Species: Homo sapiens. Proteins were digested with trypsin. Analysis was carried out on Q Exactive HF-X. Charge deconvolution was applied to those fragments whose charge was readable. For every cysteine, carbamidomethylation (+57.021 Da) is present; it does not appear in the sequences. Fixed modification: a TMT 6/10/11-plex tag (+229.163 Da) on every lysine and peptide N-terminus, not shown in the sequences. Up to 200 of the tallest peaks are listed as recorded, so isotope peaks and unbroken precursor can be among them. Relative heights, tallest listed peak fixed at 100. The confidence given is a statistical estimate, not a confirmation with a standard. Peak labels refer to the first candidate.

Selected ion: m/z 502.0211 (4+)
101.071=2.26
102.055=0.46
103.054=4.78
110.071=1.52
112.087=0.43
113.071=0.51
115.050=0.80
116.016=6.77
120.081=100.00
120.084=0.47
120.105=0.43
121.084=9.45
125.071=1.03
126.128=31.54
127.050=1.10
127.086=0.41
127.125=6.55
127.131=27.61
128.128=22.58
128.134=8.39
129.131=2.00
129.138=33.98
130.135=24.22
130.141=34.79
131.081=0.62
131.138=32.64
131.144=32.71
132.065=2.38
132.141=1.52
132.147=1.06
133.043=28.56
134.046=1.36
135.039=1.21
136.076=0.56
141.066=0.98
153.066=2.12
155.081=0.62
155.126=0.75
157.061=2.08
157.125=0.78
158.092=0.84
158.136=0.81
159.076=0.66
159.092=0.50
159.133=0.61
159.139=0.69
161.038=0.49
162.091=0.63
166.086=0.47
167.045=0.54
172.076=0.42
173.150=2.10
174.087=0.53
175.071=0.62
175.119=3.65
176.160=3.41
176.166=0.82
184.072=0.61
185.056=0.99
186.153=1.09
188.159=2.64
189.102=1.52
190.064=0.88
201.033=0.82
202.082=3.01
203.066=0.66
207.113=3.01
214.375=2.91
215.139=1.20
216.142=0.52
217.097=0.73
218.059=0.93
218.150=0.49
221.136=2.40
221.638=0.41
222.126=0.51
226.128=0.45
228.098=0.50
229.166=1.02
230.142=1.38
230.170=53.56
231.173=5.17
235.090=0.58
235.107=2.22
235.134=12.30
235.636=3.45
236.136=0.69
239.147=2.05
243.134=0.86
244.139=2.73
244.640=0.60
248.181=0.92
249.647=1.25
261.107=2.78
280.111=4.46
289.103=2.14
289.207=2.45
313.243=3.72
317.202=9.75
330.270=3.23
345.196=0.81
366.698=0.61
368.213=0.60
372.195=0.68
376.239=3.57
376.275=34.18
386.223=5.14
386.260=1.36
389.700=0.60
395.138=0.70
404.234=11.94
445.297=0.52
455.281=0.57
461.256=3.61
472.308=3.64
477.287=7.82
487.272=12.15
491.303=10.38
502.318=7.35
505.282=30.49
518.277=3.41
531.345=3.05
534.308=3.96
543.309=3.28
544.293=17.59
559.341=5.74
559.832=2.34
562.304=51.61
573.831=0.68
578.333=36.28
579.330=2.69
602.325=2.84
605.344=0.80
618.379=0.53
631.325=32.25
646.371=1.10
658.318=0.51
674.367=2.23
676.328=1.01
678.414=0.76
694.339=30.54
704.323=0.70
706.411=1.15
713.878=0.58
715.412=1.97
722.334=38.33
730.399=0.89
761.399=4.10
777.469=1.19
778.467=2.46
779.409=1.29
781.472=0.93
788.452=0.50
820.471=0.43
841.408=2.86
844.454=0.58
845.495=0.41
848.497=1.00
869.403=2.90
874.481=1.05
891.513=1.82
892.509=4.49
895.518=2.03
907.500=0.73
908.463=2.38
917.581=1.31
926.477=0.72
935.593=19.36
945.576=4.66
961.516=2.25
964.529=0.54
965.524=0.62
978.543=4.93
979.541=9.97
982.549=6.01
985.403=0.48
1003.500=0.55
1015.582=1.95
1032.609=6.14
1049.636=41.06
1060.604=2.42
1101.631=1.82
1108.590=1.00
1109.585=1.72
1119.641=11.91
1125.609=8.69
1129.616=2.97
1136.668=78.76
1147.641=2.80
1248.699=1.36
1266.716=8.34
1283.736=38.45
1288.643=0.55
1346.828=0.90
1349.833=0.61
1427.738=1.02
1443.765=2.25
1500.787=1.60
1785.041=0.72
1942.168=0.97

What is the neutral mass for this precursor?
Taking the proton mass 1.00728 off the m/z and then multiplying by 4 gives 2004.055 Da.

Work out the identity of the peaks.
- 120.081: imm(F)
- 121.084: imm(F) iso1
- 126.128: reporter ion
- 127.125: reporter ion
- 127.131: reporter ion
- 128.128: reporter ion
- 128.134: reporter ion
- 129.131: reporter ion
- 129.138: reporter ion
- 130.135: reporter ion
- 130.141: reporter ion
- 131.081: internal TG-CO
- 131.138: reporter ion
- 131.144: reporter ion
- 132.141: reporter ion iso1
- 132.147: reporter ion iso1
- 133.043: imm(C(cam))
- 134.046: imm(C(cam)) iso1
- 141.066: internal TG-H2O
- 159.076: internal TG
- 174.087: internal SN-CO
- 175.071: internal SD-CO
- 184.072: internal SN-H2O
- 185.056: internal SD-H2O
- 190.064: internal GC-CO
- 202.082: internal SN
- 203.066: internal SD
- 207.113: internal FS-CO
- 217.097: internal FS-H2O
- 218.059: internal GC
- 230.170: tag ion
- 231.173: tag ion iso1
- 235.107: internal FS
- 289.207: a1
- 317.202: b1
- 376.239: a2
- 376.275: y1
- 386.223: b2-H2O
- 395.138: internal CFS
- 404.234: b2
- 445.297: internal KS
- 472.308: internal NK
- 477.287: a3
- 487.272: b3-H2O
- 491.303: y2
- 505.282: b3
- 534.308: a4
- 544.293: b4-H2O
- 559.341: internal SNK
- 559.832: y6-H2O++
- 562.304: b4
- 578.333: y3
- 646.371: internal SNKS
- 674.367: internal NKSD
- 694.339: a5
- 704.323: b5-H2O
- 706.411: internal FSNK
- 713.878: y8-NH3++
- 722.334: b5
- 841.408: a6
- 869.403: b6
- 917.581: y4-H2O
- 935.593: y4
- 1032.609: y5-NH3
- 1049.636: y5
- 1119.641: y6-NH3
- 1136.668: y6
- 1266.716: y7-NH3
- 1283.736: y7
- 1427.738: b9
- 1443.765: y8
- 1500.787: y9

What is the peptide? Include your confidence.
SSTGCFSNKSDK, probability 99%

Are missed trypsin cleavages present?
Number missed: 1, directly after K9.

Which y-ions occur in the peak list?
y1, y2, y3, y4, y5, y6, y7, y8 and y9.

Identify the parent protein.
Plakophilin-1 (PKP1, Q13835), residues 509 to 520.